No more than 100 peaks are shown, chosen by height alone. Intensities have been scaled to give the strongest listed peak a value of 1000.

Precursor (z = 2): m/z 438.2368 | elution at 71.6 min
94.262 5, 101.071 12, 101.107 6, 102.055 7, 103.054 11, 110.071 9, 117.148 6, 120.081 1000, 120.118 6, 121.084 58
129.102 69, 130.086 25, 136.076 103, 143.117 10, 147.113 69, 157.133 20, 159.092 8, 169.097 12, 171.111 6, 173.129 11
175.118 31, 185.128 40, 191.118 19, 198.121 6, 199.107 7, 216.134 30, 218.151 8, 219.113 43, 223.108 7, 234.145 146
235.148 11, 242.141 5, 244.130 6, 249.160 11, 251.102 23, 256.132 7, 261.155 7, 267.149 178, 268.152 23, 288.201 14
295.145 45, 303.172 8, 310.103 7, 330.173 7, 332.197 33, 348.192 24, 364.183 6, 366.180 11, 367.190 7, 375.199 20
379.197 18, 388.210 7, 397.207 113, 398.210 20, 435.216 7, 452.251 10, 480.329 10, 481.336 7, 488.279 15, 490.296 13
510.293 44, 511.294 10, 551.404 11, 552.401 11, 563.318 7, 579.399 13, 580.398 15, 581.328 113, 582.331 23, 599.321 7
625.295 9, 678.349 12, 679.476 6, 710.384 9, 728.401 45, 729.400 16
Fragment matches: 147.113 [y1 +K], 234.145 [y2 +S], 397.207 [y3 +Y], 510.293 [y4 +L], 581.328 [y5 +A], 728.401 [y6 +F], 295.145 [b2 +FF], 366.180 [b3 +A], 129.102 [y1-H2O], 130.086 [y1-NH3], 216.134 [y2-H2O], 379.197 [y3-H2O], 563.318 [y5-H2O], 710.384 [y6-H2O], 267.149 [a2], 157.133 [internal AL-CO], 185.128 [internal AL], 191.118 [internal FA-CO], 219.113 [internal FA], 223.108 [internal YS-CO], 251.102 [internal YS], 332.197 [internal FAL], 348.192 [internal ALY], 101.107 [Imm-K], 120.081 [Imm-F], 136.076 [Imm-Y], 121.084 [Imm-F M+1], 235.148 [y2 M+1], 268.152 [a2 M+1], 398.210 [y3 M+1], 511.294 [y4 M+1], 582.331 [y5 M+1], 729.400 [y6 M+1]
Match: FFALYSK - confident, 99%
PTMs: none | Monoisotopic mass: 874.4589 Da | Explained intensity: 85% | From protein: Acyl-CoA thioesterase (Rmet_1881, Q1LM66) | Location: 165-171 | Protein's organism: Cupriavidus metallidurans

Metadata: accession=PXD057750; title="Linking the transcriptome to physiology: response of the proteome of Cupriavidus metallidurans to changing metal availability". The sample was prepared from Cupriavidus metallidurans CH34. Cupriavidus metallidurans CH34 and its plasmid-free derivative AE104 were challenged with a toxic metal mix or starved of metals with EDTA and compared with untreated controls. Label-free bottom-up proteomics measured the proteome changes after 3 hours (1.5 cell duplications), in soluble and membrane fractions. Recorded for this sample: medium: Tris-buffered mineral salt medium with sodium gluconate. Proteolytic enzyme: trypsin. Setup: Orbitrap Exploris 480, HCD.